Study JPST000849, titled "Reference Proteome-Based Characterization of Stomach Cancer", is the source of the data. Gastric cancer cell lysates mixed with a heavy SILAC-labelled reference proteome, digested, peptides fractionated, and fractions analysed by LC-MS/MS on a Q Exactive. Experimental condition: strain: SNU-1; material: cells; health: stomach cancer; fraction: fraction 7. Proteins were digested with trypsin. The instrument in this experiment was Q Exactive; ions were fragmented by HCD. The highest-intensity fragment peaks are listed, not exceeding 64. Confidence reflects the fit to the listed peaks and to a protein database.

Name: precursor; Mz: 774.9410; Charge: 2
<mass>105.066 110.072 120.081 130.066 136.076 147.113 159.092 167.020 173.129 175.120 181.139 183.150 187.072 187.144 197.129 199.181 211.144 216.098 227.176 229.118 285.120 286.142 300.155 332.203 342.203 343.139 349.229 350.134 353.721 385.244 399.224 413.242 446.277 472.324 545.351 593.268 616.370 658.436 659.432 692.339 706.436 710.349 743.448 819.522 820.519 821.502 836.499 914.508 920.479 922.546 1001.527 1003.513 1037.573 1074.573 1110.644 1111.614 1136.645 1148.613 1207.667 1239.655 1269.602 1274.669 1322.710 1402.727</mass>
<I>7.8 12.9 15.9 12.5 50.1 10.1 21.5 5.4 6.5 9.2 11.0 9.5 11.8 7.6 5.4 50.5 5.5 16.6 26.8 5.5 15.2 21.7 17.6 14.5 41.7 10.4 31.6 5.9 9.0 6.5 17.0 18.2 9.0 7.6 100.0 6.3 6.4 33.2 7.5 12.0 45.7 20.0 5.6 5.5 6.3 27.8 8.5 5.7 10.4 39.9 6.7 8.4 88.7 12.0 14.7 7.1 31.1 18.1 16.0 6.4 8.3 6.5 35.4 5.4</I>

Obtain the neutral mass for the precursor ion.
Mass (neutral) 1547.867 Da, computed as (m/z − 1.00728) × 2.

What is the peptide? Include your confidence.
1. LLDAVDTYIPVPAR(+6.02) - high

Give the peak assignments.
y1 = 181.139; y3 = 349.229; y5 = 545.351; y6 = 658.436; y7 = 821.502; y8 = 922.546; y9 = 1037.573; y10 = 1136.645; y12 = 1322.710; b2 = 227.176; b3 = 342.203; b4 = 413.242; y3-NH3 = 332.203; a2 = 199.181; a4 = 385.244; int IP-CO = 183.150; int DA = 187.072; int PV = 197.129; int IP = 211.144; int LD = 229.118; int DAV = 286.142; int LDA = 300.155; int LDAV = 399.224; Y immonium = 136.076

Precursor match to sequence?
Against the calculated m/z of 774.9400, the error is +1.3 ppm.

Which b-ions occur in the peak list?
b2, b3 and b4.

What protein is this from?
Elongation factor Tu, mitochondrial (TUFM, P49411), residues 242 to 255.